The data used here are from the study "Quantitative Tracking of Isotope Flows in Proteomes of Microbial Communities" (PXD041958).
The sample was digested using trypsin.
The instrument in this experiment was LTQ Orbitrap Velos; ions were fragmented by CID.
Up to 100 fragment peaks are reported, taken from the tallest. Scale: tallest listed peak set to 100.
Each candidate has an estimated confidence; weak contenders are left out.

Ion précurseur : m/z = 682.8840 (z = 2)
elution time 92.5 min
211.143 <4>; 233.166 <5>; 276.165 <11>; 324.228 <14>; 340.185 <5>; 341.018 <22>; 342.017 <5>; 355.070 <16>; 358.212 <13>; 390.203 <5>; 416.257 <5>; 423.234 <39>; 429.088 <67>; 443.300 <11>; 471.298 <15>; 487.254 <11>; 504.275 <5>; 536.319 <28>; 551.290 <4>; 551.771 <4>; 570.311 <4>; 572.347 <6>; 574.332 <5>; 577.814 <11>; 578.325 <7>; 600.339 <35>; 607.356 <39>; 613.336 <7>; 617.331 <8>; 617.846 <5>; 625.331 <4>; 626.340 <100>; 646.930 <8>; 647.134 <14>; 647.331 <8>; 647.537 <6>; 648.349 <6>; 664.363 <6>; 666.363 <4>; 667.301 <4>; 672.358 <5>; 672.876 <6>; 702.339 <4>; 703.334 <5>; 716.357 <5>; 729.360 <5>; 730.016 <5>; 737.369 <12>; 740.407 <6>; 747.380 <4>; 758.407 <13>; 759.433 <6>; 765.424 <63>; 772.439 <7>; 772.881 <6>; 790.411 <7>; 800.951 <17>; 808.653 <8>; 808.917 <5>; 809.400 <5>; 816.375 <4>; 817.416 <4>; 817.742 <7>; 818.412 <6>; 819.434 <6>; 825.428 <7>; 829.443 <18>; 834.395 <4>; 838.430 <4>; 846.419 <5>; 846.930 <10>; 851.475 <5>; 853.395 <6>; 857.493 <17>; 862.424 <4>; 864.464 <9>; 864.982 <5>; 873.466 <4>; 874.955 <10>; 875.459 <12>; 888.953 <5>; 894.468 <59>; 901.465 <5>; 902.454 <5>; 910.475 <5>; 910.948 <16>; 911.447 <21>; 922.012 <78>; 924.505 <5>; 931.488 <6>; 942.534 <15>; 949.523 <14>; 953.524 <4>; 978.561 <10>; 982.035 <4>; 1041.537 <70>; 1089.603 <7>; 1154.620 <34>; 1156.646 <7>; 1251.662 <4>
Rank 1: LPIFESAALFTR
Reliability: 99%
Mods: none
Calculated mass: 1363.7500 Da
Precursor mass error: +2.5 ppm
Intensity explained: 49%
Cleavages seen: 9 of 11
Measured neutral mass: 1363.753 Da
What each peak is: b2+ = 211.14; y2+ = 276.17; b3+ = 324.23; internal PIF = 358.21; internal IFE = 390.20; y3+ = 423.23; a4+ = 443.30; b4+ = 471.30; internal PIFE = 487.25; y4+ = 536.32; a5+ = 572.35; y10++ = 577.81; b5+ = 600.34; y5+ = 607.36; y11-H2O++ = 617.33; y11++ = 626.34; b7+ = 758.41; y7+ = 765.42; b8+ = 829.44; y8+ = 894.47; b9+ = 942.53; y9+ = 1041.54; b10+ = 1089.60; y10+ = 1154.62; y11+ = 1251.66